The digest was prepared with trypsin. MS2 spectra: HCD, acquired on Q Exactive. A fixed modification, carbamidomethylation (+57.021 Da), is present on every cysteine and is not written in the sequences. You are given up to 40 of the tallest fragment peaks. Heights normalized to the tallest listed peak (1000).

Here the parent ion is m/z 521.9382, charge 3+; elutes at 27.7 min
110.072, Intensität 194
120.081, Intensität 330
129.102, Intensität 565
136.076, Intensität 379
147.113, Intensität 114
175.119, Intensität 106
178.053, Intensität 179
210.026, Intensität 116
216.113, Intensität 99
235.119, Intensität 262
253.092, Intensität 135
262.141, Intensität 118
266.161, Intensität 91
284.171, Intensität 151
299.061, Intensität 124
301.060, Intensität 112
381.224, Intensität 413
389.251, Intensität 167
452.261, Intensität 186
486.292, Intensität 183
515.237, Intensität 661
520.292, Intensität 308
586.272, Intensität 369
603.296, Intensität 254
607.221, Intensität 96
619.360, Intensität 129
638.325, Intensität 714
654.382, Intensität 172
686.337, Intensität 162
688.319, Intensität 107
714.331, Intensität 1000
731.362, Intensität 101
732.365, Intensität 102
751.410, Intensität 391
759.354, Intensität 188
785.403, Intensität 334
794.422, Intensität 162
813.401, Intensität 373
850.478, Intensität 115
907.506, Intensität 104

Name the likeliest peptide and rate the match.
1) RGWDAQVLGEAPHK 99%

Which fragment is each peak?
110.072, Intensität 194 H immonium
120.081, Intensität 330 ?
129.102, Intensität 565 y1-H2O
136.076, Intensität 379 ?
147.113, Intensität 114 y1
175.119, Intensität 106 ?
178.053, Intensität 179 ?
210.026, Intensität 116 ?
216.113, Intensität 99 ?
235.119, Intensität 262 int(PH)
253.092, Intensität 135 ?
262.141, Intensität 118 ?
266.161, Intensität 91 y2-H2O
284.171, Intensität 151 y2
299.061, Intensität 124 ?
301.060, Intensität 112 ?
381.224, Intensität 413 y3
389.251, Intensität 167 ?
452.261, Intensität 186 y4
486.292, Intensität 183 ?
515.237, Intensität 661 b4
520.292, Intensität 308 ?
586.272, Intensität 369 b5
603.296, Intensität 254 ?
607.221, Intensität 96 ?
619.360, Intensität 129 ?
638.325, Intensität 714 y6
654.382, Intensität 172 ?
686.337, Intensität 162 a6
688.319, Intensität 107 ?
714.331, Intensität 1000 b6
731.362, Intensität 101 ?
732.365, Intensität 102 ?
751.410, Intensität 391 y7
759.354, Intensität 188 ?
785.403, Intensität 334 a7
794.422, Intensität 162 ?
813.401, Intensität 373 b7
850.478, Intensität 115 y8
907.506, Intensität 104 ?

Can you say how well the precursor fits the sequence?
Theory gives m/z 521.9391; the error is then -1.7 ppm.